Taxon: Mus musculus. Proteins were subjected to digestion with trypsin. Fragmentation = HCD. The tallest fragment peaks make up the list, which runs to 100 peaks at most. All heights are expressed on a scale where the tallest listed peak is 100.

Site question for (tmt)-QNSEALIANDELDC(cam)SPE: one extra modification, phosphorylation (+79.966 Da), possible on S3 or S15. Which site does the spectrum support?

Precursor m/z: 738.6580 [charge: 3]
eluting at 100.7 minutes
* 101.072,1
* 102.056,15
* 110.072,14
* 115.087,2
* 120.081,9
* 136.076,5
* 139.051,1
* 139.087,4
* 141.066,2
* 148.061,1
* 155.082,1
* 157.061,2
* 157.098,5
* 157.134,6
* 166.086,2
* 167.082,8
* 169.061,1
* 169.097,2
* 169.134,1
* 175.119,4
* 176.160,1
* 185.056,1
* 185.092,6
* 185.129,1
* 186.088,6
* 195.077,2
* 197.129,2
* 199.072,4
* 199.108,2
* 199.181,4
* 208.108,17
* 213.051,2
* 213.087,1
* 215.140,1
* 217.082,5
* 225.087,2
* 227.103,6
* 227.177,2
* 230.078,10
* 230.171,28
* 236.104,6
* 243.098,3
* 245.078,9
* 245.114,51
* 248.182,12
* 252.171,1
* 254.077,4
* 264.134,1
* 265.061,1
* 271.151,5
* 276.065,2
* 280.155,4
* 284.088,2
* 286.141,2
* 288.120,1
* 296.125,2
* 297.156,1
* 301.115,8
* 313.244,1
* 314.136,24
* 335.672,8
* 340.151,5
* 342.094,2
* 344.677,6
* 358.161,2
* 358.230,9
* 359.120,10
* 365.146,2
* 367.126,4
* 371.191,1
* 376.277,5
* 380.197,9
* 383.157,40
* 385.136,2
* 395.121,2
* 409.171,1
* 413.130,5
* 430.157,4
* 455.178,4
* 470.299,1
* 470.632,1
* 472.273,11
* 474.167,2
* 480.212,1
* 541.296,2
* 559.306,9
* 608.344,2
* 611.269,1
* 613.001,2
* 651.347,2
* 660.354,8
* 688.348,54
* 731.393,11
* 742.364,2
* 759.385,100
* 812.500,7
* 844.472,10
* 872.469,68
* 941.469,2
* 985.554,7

The assignment to S15 agrees with b4 at 688.348, b5 at 759.385 and b6 at 872.469, while the assignment to S3 does not. The site is S15, and the peptide is written (tmt)-QNSEALIANDELDC(cam)S(ph)PE.

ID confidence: 99%
Peak identities: immonium Q = 101.072, immonium E = 102.056, y1 = 148.061, int AL-CO = 157.134, int AL = 185.129, int AN = 186.088, int SE-H2O = 199.072, int LI-CO = 199.181, int SE = 217.082, y2-H2O = 227.103, int LI = 227.177, int ND = 230.078, intact tag = 230.171, int DE = 245.078, y2 = 245.114, int S(ph)P = 265.061, int DC(cam) = 276.065, int SEA = 288.120, int AND = 301.115, y3-H3PO4 = 314.136, int DEL-H2O = 340.151, int DEL = 358.161, b1 = 358.230, int NDE = 359.120, int ANDE = 430.157, b2 = 472.273, y4-H3PO4 = 474.167, b3-H2O = 541.296, b3 = 559.306, a4 = 660.354, b4 = 688.348, a5 = 731.393, b5-NH3 = 742.364, b5 = 759.385, a6 = 844.472, b6 = 872.469, b7 = 985.554